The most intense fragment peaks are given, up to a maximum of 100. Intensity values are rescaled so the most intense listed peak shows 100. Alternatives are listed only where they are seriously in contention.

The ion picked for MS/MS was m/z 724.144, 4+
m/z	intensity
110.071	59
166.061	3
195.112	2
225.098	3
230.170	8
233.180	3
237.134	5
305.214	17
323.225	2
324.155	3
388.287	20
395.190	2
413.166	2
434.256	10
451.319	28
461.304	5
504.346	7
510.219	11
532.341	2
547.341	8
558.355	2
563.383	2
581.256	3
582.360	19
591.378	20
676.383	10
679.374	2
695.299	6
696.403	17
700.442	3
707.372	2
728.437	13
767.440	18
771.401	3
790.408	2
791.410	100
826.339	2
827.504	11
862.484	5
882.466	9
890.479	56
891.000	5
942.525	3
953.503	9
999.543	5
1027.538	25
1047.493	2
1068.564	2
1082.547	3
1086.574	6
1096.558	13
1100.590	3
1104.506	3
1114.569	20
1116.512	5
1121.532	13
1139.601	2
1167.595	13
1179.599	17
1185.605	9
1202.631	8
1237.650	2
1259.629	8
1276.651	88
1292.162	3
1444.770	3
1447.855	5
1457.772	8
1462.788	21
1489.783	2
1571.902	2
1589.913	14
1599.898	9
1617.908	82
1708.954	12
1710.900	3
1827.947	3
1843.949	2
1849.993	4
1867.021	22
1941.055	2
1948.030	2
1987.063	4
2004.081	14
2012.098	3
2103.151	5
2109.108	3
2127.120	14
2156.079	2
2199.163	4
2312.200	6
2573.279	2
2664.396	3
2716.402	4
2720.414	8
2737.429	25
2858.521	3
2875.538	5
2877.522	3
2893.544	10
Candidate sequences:
- [TMTpro]-ELEDVHSAK[TMTpro]PPEADANMK[TMTpro] | 99%
Modified residues: a TMTpro tag on the N-terminus, a TMTpro tag on K9 and a TMTpro tag on K18; Chemical formula: C107[13C]21H208N26[15N]6O40S; Calculated monoisotopic mass: 2892.5473 Da; Explained intensity: 79%; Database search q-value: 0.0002
Assignments:
791.410  b4
1276.651  y9
1617.908  b9
110.071  imm H
890.479  b5
451.319  y1
1027.538  b6
1867.021  y12
1114.569  b7
591.378  int SAK[TMTpro]
582.360  y2
767.440  y4
305.214  intact tag
1179.599  y8
696.403  y3
2004.081  y13
1589.913  a9
2127.120  b14
1167.595  b8-18
1096.558  b7-18
728.437  int HSAK[TMTpro]
1708.954  y10
510.219  int PPEAD
676.383  b3
434.256  b1
2893.544  parent
1185.605  b8
953.503  y6
1599.898  b9-18
882.466  y5
547.341  b2
1259.629  y9-17
504.346  int AK[TMTpro]
2312.200  b16
1086.574  a7
862.484  a5
999.543  a6
237.134  int VH
2103.151  y14
1849.993  y12-17
1987.063  y13-17
324.155  int PPE
581.256  int PPEADA
771.401  b16^3
1082.547  y7
2012.098  b13
225.098  int HS
2109.108  b14-18
1100.590  y15-18^2
679.374  y3-17
1941.055  b12
395.190  int PPEA
413.166  int PEAD
195.112  int PP

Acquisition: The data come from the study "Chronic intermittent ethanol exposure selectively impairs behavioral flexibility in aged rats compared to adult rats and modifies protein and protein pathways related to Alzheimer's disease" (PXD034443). The sample analysed here came from Rattus norvegicus. Conditions of this sample: material: hippocampus; time: young adult (8 weeks old at start); tmt mix: ethanol gavage and water gavage rats; fraction: 17. Digestion of the proteins employed trypsin. Recorded on Q Exactive HF.